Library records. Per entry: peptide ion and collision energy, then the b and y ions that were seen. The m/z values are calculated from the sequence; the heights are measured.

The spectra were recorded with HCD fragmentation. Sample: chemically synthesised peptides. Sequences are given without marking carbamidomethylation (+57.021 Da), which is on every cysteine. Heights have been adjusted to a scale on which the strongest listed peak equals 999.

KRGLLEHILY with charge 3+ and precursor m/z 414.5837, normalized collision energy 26
182.081[449] y1
273.158[7] y4²⁺
284.700[7] b5²⁺
295.165[116] y2
417.751[813] b7²⁺
474.293[999] b8²⁺
530.835[452] b9²⁺
568.393[14] b5
674.351[9] y5
697.436[26] b6
787.435[7] y6
834.494[64] b7
947.578[14] b8

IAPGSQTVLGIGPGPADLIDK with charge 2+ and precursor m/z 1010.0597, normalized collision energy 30
147.113[45] y1
185.128[39] b2
262.140[127] y2
375.224[54] y3
488.308[90] y4
554.293[30] b6
603.335[35] y5
754.409[134] b8
771.425[76] y7
828.446[43] y8
867.493[36] b9
917.999[999] y19²⁺
924.515[79] b10
925.499[349] y9
953.518[65] y20²⁺
982.520[914] y10
1095.604[137] y11
1152.626[542] y12
1265.710[429] y13
1364.778[115] y14
1465.826[116] y15

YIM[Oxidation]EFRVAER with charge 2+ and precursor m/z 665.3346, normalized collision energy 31
175.119[999] y1
277.155[284] b2
304.162[39] y2
375.199[55] y3
389.222[638] y6²⁺
453.743[76] y7²⁺
474.267[241] y4
583.803[63] y9²⁺
1155.550[292] b9

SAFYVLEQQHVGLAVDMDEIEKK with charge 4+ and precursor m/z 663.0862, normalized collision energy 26
147.113[396] y1
159.076[460] b2
306.145[580] b3
446.726[118] y7²⁺
469.208[239] b4
589.292[132] y10²⁺
646.377[153] y5
656.995[623] y17³⁺
674.345[212] y12²⁺
680.338[129] b12²⁺
694.689[905] y18³⁺
727.712[999] y19³⁺
761.404[194] y6
782.067[717] y20³⁺
792.409[373] y14²⁺
831.089[330] y21³⁺
856.438[317] y15²⁺
892.444[169] y7
920.467[346] y16²⁺
984.988[511] y17²⁺
1007.471[328] y8
1041.530[529] y18²⁺
1091.065[264] y19²⁺

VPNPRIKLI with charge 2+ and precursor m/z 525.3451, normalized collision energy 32
132.102[60] y1
197.128[56] b2
245.186[114] y2
311.171[20] b3
370.263[19] y6²⁺
373.281[16] y3
403.256[46] b7²⁺
427.285[61] y7²⁺
459.798[203] b8²⁺
475.811[999] y8²⁺
677.409[17] b6
739.519[440] y6
805.504[163] b7
853.562[283] y7
918.588[24] b8
950.615[183] y8

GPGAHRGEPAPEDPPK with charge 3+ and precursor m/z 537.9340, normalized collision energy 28
147.113[21] y1
155.081[37] b2
212.103[29] b3
244.166[95] y2
283.140[30] b4
288.654[8] b6²⁺
317.164[5] b7²⁺
341.218[999] y3
341.674[42] y6²⁺
381.686[151] b8²⁺
420.199[13] b5
425.719[29] y8²⁺
430.212[39] b9²⁺
456.245[16] y4
465.731[186] b10²⁺
514.257[16] b11²⁺
576.300[8] b6
578.778[39] b12²⁺
585.288[4] y5
596.801[12] y11²⁺
633.322[3] b7
636.292[945] b13²⁺
665.331[53] y12²⁺
682.341[91] y6
684.818[26] b14²⁺
700.849[15] y13²⁺
729.360[115] y14²⁺
733.345[5] b15²⁺
753.378[8] y7
762.364[73] b8
850.430[39] y8
859.417[3] b9
930.454[70] b10
1036.495[2] y10
1271.576[3] b13

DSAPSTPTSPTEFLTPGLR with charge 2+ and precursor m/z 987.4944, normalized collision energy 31
175.119[66] y1
203.066[22] b2
274.103[33] b3
288.203[12] y2
345.224[15] y3
371.156[31] b4
442.277[368] y4
543.325[151] y5
559.236[43] b6
565.814[44] y10²⁺
609.330[31] y11²⁺
656.409[77] y6
708.380[172] y13²⁺
758.904[70] y14²⁺
803.477[137] y7
844.368[10] b9
850.946[150] y16²⁺
886.465[23] y17²⁺
932.520[43] y8
1033.568[31] y9
1130.620[453] y10
1217.652[187] y11
1318.700[74] y12
1415.753[999] y13
1516.801[62] y14
1603.833[62] y15
1700.885[40] y16

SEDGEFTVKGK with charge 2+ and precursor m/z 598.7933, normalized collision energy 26
147.113[246] y1
204.134[392] y2
217.082[996] b2
332.109[442] b3
332.229[276] y3
389.130[93] b4
431.298[145] y4
433.243[128] y8²⁺
490.756[837] y9²⁺
518.173[131] b5
532.345[290] y5
555.277[303] y10²⁺
679.414[570] y6
808.456[168] y7
865.478[427] y8
980.505[999] y9